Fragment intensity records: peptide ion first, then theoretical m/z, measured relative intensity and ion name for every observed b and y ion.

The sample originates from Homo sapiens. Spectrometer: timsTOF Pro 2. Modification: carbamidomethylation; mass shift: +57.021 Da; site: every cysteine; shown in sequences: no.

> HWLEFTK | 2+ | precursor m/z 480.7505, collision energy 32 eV
  637.356 [100] "y5"
  395.229 [98] "y3"
  324.146 [83] "b2"
  524.271 [81] "y4"
  566.272 [81] "b4"
  713.341 [69] "b5"
  437.230 [60] "b3"
  823.435 [55] "y6"

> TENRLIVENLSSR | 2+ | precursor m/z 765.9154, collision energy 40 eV
  804.421 [100] "y7"
  705.353 [71] "y6"
  917.505 [69] "y8"
  955.521 [49] "b8"
  345.140 [46] "b3"
  349.183 [46] "y3"
  1356.712 [42] "b12"
  576.310 [35] "y5"
  1030.589 [22] "y9"
  1269.680 [5] "b11"

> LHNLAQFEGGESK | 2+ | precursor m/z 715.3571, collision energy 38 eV
  677.373 [100] "b6"
  477.230 [80] "y5"
  606.273 [70] "y6"
  478.277 [69] "b4"
  952.437 [61] "y9"
  1179.564 [56] "y11"
  1065.521 [44] "y10"
  365.193 [41] "b3"